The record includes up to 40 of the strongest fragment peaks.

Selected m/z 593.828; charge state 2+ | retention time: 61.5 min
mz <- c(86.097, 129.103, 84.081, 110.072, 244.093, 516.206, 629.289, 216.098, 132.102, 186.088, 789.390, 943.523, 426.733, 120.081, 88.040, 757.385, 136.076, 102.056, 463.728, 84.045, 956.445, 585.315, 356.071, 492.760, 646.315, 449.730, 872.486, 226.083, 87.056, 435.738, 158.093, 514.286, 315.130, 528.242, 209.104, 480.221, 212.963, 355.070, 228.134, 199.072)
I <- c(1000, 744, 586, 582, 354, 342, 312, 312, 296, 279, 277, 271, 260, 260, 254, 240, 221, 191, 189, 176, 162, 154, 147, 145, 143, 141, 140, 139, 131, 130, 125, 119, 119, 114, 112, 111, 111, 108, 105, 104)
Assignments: 84.05 [Imm-E-H2O]; 84.08 [Imm-K-NH3]; 86.10 [Imm-L/I]; 87.06 [Imm-N]; 88.04 [Imm-D]; 102.06 [Imm-E]; 132.10 [y1]; 426.73 [b7-H2O 2+]; 435.74 [b7 2+]; 492.76 [b8 2+]; 516.21 [b4]; 585.32 [prec-NH3 2+]; 629.29 [b5]; 757.39 [b6]
Peptide call: REDDIKINAL
Estimated confidence: firm, 99%
Formula: C50H87N15O18
Calculated mass: 1185.6354 Da
Explained intensity: 43%
Backbone bonds with an ion: 6 of 9
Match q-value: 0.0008
Protein's organism: Homo sapiens

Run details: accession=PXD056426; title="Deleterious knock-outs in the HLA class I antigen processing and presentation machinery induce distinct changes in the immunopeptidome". The biological material was derived from Homo sapiens. HLA-I complexes immunoprecipitated with cross-linked W6/32 antibody from 10^8 cells, C18 desalting, iRT spike-in; Easy-nLC 1200 with 450 mm C18 column, 120 min gradient, Q Exactive HF-X, DDA Top20 and DIA. The analysis was done without digesting the sample with a protease. Which fragmentation method? HCD.